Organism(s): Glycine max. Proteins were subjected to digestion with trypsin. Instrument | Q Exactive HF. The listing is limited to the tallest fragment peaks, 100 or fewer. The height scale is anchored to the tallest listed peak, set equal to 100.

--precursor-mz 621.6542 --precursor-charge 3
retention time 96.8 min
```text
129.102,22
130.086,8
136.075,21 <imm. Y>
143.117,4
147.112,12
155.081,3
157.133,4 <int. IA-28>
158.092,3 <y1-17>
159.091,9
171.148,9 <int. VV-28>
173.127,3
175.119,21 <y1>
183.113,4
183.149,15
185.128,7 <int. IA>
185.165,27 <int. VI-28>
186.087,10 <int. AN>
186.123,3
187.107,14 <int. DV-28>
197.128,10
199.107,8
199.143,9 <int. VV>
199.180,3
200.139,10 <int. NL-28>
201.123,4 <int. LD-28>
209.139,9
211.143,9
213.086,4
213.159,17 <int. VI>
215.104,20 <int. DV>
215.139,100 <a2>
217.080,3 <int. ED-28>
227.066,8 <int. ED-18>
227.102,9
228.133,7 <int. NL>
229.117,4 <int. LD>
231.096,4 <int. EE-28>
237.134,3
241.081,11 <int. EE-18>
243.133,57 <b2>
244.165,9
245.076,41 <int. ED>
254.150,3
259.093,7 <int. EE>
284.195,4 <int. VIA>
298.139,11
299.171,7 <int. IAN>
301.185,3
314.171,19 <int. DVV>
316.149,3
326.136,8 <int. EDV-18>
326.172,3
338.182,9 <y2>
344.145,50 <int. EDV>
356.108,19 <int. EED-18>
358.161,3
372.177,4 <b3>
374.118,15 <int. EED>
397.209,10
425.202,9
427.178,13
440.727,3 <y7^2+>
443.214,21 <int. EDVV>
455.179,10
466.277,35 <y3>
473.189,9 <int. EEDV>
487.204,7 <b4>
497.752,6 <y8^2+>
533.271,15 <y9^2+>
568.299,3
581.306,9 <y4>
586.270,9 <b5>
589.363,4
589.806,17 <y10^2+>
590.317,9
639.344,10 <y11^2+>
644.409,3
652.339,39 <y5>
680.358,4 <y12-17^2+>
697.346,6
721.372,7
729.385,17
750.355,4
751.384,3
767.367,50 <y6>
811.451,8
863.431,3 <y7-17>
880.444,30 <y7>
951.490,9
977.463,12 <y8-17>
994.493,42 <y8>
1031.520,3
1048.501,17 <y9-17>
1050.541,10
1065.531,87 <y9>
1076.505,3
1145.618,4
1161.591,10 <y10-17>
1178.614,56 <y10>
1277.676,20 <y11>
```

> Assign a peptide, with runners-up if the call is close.
LEEDVVIANLDADKYR
Confidence: 99%
Other candidates: none

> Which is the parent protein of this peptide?
protein disulfide-isomerase (Gm pdis-1a, I1L7R5), residues 195 to 210.

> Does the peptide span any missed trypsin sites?
The enzyme failed to cut after K14, giving a count of 1.

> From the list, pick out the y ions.
y1, y2, y3, y4, y5, y6, y7, y8, y9, y10 and y11.